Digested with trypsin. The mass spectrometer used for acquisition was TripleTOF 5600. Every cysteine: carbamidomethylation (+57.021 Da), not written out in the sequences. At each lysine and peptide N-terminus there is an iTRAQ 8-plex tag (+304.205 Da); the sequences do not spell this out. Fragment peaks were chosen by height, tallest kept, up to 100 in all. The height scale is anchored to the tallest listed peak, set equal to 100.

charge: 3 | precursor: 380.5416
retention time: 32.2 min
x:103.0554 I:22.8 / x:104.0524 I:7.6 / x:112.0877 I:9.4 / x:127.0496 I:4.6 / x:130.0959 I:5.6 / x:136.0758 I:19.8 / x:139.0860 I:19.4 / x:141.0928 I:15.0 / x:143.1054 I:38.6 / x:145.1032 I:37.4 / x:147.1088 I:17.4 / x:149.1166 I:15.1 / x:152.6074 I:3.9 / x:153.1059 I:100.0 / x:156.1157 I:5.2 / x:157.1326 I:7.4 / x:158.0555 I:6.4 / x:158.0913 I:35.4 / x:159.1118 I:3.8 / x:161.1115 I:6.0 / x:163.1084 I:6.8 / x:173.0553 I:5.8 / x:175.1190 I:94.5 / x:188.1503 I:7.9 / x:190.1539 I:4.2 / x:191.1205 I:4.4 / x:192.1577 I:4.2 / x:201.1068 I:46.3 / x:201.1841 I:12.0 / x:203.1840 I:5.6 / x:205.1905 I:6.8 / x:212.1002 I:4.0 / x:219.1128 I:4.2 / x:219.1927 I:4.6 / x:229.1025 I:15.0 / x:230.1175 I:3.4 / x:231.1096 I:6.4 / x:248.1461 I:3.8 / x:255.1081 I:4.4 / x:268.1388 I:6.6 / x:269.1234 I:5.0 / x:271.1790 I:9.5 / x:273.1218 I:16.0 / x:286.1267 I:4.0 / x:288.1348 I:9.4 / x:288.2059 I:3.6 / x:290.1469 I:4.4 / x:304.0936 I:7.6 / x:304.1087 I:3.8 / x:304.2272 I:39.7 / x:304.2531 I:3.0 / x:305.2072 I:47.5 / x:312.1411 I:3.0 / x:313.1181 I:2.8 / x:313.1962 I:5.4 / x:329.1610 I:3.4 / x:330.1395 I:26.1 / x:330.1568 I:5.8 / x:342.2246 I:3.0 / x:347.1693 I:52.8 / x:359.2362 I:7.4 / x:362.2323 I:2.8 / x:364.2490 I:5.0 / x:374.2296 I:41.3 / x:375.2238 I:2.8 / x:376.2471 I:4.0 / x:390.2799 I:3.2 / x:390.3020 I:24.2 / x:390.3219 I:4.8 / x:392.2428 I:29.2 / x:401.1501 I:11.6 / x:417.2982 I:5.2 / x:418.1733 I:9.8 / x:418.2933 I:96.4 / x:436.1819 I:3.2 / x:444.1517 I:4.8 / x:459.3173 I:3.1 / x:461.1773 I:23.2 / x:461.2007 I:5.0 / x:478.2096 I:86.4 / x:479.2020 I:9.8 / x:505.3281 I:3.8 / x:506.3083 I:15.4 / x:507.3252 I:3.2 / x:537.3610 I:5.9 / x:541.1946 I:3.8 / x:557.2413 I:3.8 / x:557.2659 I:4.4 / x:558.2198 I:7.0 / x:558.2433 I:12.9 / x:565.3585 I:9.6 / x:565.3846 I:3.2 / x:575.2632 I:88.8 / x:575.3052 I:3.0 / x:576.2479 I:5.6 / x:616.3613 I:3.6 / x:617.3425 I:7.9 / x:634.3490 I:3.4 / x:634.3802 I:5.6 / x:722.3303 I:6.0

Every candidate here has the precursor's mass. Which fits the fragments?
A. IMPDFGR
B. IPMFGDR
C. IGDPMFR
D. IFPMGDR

D.

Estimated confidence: 99%
Matched peaks: 104.0524: Imm-M, 112.0877: Imm-R-NH3, 158.0913: y1-NH3, 173.0553: int. GD, 175.1190: y1, 201.1068: int. PM-CO, 229.1025: int. PM, 273.1218: y2-NH3, 288.1348: y5++, 290.1469: y2, 329.1610: y3-H2O, 330.1395: y3-NH3, 347.1693: y3, 390.3020: a1, 401.1501: int. PMGD, 418.2933: b1, 461.1773: y4-NH3, 478.2096: y4, 575.2632: y5, 722.3303: y6